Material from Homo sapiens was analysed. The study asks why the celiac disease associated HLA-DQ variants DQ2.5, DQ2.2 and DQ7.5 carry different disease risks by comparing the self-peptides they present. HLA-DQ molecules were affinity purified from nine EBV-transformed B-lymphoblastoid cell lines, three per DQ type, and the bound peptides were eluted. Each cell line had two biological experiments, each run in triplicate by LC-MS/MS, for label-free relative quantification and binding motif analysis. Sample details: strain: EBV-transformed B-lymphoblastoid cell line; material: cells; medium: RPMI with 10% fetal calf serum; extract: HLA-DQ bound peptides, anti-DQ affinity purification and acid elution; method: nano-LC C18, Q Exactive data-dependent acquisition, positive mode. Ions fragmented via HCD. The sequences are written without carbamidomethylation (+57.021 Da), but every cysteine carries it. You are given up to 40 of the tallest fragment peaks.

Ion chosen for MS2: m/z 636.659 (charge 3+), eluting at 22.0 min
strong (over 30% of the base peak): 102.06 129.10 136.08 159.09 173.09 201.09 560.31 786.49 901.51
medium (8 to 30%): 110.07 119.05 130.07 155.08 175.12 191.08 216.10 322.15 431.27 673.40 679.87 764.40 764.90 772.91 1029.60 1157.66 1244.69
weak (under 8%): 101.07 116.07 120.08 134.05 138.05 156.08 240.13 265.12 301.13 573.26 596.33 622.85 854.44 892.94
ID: AEYWNSQKDLLEQKR, probability 0.99
Modifications: none | Chemical formula: C84H130N24O27 | Theoretical neutral mass: 1906.9537 Da | Residues the ladder does not order: A1-E2, Q13-K14
Assignments:
m/z 175.12: y1
m/z 431.27: y3
m/z 560.31: y4
m/z 673.40: y5
m/z 786.49: y6
m/z 901.51: y7
m/z 1029.60: y8
m/z 1157.66: y9
m/z 1244.69: y10
m/z 622.85: y10^2
m/z 679.87: y11^2
m/z 772.91: y12^2
m/z 854.44: y13^2
m/z 201.09: b2
m/z 764.40: y12-17^2
m/z 173.09: a2
m/z 216.10: int SQ
m/z 301.13: int WN
m/z 101.07: Imm-Q
m/z 102.06: Imm-E
m/z 136.08: Imm-Y
m/z 159.09: Imm-W
m/z 764.90: y12-17^2 isotope